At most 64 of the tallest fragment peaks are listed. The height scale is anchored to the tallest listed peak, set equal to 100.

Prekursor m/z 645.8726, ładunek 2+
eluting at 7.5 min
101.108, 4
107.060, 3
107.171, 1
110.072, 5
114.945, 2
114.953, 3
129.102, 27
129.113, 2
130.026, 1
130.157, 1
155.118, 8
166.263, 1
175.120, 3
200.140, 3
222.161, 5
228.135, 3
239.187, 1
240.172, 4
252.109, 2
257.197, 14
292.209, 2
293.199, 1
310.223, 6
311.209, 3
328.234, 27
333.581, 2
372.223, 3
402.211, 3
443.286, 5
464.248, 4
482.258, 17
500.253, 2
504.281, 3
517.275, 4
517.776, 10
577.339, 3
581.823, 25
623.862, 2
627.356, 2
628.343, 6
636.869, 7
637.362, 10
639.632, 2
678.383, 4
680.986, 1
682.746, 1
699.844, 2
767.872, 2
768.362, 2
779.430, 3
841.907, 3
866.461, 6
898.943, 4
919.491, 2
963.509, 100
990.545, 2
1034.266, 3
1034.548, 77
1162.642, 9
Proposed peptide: KKAPSTTITTSR
Confidence: near certain, 99%
Also possible: none
Modifications: none
Mass error: +0.3 ppm
Explained intensity: 74%
Backbone bonds with an ion: 9 of 11
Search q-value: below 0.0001
Source protein: Uncharacterized protein (Amuc_1910, B2UNK8)
Protein positions: 385-396
Species: Akkermansia muciniphila
Measured neutral mass: 1289.731 Da
Fragment annotation:
  101.108 a1
  129.113 R immonium
  175.120 y1
  200.140 internal KA
  239.187 b2-H2O
  240.172 b2-NH3
  257.197 b2
  310.223 b3-H2O
  311.209 b3-NH3
  328.234 b3
  464.248 y4
  482.258 y9^2
  517.776 y10^2
  577.339 y5
  581.823 y11^2
  636.869 p-H2O^2
  637.362 p-NH3^2
  678.383 y6
  779.430 y7
  866.461 y8
  963.509 y9
  1034.548 y10
  1162.642 y11

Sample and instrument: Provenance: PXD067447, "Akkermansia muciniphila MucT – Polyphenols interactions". organism=Akkermansia muciniphila ATCC BAA-835. Sample conditions: strain: MucT (ATCC BAA-835); material: cells; medium: basal medium; treatment: vehicle control; time: 21 h. Proteolysis: trypsin. Setup: Orbitrap Exploris 480, HCD.